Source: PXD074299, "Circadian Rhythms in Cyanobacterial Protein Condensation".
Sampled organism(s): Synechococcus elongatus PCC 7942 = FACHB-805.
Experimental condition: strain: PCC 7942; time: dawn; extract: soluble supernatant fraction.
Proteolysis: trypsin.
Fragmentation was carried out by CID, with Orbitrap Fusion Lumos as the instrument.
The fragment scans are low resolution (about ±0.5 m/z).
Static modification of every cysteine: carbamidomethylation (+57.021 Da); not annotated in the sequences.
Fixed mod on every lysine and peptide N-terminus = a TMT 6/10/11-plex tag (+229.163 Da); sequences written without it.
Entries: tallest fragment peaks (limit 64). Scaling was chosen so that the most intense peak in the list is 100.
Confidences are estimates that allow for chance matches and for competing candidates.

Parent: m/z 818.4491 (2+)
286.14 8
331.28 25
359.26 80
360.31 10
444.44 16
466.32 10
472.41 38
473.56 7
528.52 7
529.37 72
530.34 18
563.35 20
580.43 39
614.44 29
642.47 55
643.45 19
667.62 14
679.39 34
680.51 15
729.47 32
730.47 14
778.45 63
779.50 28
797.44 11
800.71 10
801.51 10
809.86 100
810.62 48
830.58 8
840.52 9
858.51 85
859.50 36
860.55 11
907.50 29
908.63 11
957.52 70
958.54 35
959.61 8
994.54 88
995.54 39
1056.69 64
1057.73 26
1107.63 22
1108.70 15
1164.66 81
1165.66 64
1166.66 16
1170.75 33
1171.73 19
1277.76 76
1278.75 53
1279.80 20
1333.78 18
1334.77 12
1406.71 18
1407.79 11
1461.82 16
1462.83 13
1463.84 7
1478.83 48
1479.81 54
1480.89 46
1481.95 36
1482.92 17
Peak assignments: y3 +YQR = 466.32, y4 +N = 580.43, y5 +V = 679.39, y6 +V = 778.45, y7 +E = 907.50, y8 +S = 994.54, y9 +L = 1107.63, y10 +G = 1164.66, y11 +L = 1277.76, b1 +E = 359.26, b2 +L = 472.41, b3 +G = 529.37, b4 +L = 642.47, b5 +S = 729.47, b6 +E = 858.51, b7 +V = 957.52, b8 +V = 1056.69, b9 +N = 1170.75, b10 +Y = 1333.78, b11 +Q = 1461.82, y2-NH3 = 286.14, y4-NH3 = 563.35, b6-H2O = 840.52, a1 = 331.28, a2 = 444.44, a4 = 614.44, a6 = 830.58, p-H2O²⁺ = 809.86, b1 isotope = 360.31, b2 isotope = 473.56, b3 isotope = 530.34, b4 isotope = 643.45, y5 isotope = 680.51, b5 isotope = 730.47, y6 isotope = 779.50, b6 isotope = 859.50, y7 isotope = 908.63, b7 isotope = 958.54, y8 isotope = 995.54, b8 isotope = 1057.73, y9 isotope = 1108.70, y10 isotope = 1165.66, b9 isotope = 1171.73, y11 isotope = 1278.75, b10 isotope = 1334.77, b11 isotope = 1462.83
Top hit: ELGLSEVVNYQR (high)
Modified residues: only the fixed ones
Molecular formula: C69[13C]4H119N18[15N]O23
Monoisotopic mass: 1634.8831 Da
Precursor mass error: +0.3 ppm
Cleavages seen: 11 of 11
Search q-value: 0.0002
Neutral mass: 1634.884 Da